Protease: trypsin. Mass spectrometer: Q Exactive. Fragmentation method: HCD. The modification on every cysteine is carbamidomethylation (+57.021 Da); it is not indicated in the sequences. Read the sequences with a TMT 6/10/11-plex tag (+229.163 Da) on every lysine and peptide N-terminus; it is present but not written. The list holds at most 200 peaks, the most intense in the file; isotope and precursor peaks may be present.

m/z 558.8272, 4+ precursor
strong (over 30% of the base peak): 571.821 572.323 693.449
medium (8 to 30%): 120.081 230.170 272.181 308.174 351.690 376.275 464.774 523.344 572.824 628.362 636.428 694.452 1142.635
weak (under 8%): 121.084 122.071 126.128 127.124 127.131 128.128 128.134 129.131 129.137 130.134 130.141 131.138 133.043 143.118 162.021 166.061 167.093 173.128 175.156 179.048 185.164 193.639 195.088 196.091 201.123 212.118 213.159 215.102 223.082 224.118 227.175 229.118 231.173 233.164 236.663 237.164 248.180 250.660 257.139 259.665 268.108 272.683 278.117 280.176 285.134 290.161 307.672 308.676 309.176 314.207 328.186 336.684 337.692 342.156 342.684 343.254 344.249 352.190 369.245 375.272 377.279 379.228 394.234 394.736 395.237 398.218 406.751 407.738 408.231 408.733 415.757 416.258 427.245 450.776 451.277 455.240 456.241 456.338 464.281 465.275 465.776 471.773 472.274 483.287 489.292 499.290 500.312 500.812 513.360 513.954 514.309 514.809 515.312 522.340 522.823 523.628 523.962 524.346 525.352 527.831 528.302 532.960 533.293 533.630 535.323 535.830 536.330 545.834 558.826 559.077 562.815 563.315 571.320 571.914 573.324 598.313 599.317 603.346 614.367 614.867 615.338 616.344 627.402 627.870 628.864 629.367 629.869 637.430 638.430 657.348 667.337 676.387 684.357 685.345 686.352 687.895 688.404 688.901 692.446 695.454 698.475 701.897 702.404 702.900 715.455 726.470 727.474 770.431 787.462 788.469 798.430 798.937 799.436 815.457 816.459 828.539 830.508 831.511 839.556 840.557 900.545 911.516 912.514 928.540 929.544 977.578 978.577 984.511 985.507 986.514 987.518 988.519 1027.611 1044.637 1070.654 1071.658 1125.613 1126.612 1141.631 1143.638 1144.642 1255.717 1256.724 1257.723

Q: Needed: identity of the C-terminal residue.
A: Lysine (K)

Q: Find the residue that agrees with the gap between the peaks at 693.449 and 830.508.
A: That is a gap of 137.059, so it matches histidine (H) (residue mass 137.059).

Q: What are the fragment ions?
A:
376.275: y1+ +K
523.344: y2+ +F
636.428: y3+ +L
693.449: y4+ +G
830.508: y5+ +H
415.757: y5++
977.578: y6+ +F
489.292: y6++
545.834: y7++ +I
603.346: y8++ +D
193.639: b1++ +R
500.312: b2+ +N
250.660: b2++
615.338: b3+ +D
308.174: b3++
351.690: b4++ +S
815.457: b5+ +I
408.231: b5++
928.540: b6+ +I
464.774: b6++
1027.611: b7+ +V
514.309: b7++
1142.635: b8+ +D
571.821: b8++
1255.717: b9+ +I
628.362: b9++
701.897: b10++ +F
770.431: b11++ +H
513.954: b11+++
532.960: b12+++ +G
483.287: b2-NH3+
598.313: b3-NH3+
684.357: b4-H2O+
685.345: b4-NH3+
342.684: b4-H2O++
798.430: b5-NH3+
911.516: b6-NH3+
1125.613: b8-NH3+
562.815: b8-H2O++
787.462: a5+
900.545: a6+
558.826: parent++++
167.093: int HG-CO
173.128: int SI-CO
185.164: int IV-CO
195.088: int HG
201.123: int SI
213.159: int IV
215.102: int VD
227.175: int II
229.118: int DI
257.139: int FH-CO
285.134: int FH
314.207: int SII
328.186: int IVD
342.156: int FHG
398.218: int IFH
455.240: int IFHG
120.081: imm F
230.170: cleaved tag
126.128: reporter ion
127.124: reporter ion
127.131: reporter ion
128.128: reporter ion
128.134: reporter ion
129.131: reporter ion
129.137: reporter ion
130.134: reporter ion
130.141: reporter ion
131.138: reporter ion
121.084: imm F 13C
196.091: int HG 13C
231.173: cleaved tag 13C
308.676: b3++ 13C
309.176: b3++ 13C2
352.190: b4++ 13C
377.279: y1+ 13C
408.733: b5++ 13C
416.258: y5++ 13C
456.241: int IFHG 13C
465.275: b6++ 13C
465.776: b6++ 13C2
514.809: b7++ 13C
515.312: b7++ 13C2
524.346: y2+ 13C
525.352: y2+ 13C2
533.293: b12+++ 13C
533.630: b12+++ 13C2
559.077: parent++++ 13C
563.315: b8-H2O++ 13C
572.323: b8++ 13C
572.824: b8++ 13C2
573.324: b8++ 13C3
599.317: b3-NH3+ 13C
616.344: b3+ 13C
628.864: b9++ 13C
629.367: b9++ 13C2
629.869: b9++ 13C3
637.430: y3+ 13C
638.430: y3+ 13C2
686.352: b4-NH3+ 13C
694.452: y4+ 13C
695.454: y4+ 13C2
702.404: b10++ 13C
702.900: b10++ 13C2
788.469: a5+ 13C
799.436: b5-NH3+ 13C
816.459: b5+ 13C
831.511: y5+ 13C
912.514: b6-NH3+ 13C
929.544: b6+ 13C
1126.612: b8-NH3+ 13C
1143.638: b8+ 13C
1144.642: b8+ 13C2
1256.724: b9+ 13C
1257.723: b9+ 13C2

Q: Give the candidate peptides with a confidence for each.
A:
* RNDSIIVDIFHGLFK (prob. 99%)

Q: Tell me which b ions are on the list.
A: b1, b2, b3, b4, b5, b6, b7, b8, b9, b10, b11 and b12.

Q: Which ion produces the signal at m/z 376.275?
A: That peak, m/z 376.275, is y1+: the last residue (K), charge 1+.